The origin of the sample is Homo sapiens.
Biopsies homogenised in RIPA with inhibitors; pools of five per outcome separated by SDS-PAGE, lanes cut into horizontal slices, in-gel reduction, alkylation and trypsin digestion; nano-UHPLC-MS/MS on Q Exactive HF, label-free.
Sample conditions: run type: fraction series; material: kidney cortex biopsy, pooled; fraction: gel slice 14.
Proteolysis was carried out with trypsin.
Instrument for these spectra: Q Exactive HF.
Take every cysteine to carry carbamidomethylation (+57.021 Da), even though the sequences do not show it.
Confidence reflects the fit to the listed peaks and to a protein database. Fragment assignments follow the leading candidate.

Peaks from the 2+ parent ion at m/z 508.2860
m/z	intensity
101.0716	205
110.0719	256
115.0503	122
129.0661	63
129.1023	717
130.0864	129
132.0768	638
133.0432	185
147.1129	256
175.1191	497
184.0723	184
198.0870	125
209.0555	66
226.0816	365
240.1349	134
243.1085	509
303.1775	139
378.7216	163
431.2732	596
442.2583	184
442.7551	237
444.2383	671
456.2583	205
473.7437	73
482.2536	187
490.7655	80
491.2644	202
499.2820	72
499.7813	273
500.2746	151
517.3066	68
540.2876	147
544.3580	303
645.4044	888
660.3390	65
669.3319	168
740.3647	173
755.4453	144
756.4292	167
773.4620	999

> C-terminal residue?
Lysine (K)

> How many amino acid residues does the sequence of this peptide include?
9 residues.

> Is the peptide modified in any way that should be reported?
The answer is no.

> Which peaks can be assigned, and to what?
773.4620 [y7], 645.4044 [y6], 129.1023 [y1-H2O], 431.2732 [y4], 243.1085 [b2], 226.0816 [b2-NH3], 544.3580 [y5], 147.1129 [y1], 442.7551 [y8-NH3++], 101.0716 [imm. Q], 442.2583 [y8-H2O++], 756.4292 [y7-NH3], 378.7216 [y7-NH3++], 755.4453 [y7-H2O], 130.0864 [y1-NH3], 499.2820 [precursor-H2O++], 129.0661 [internal-GA]

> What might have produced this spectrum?
NQQTIGARK - 0.99

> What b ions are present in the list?
b2.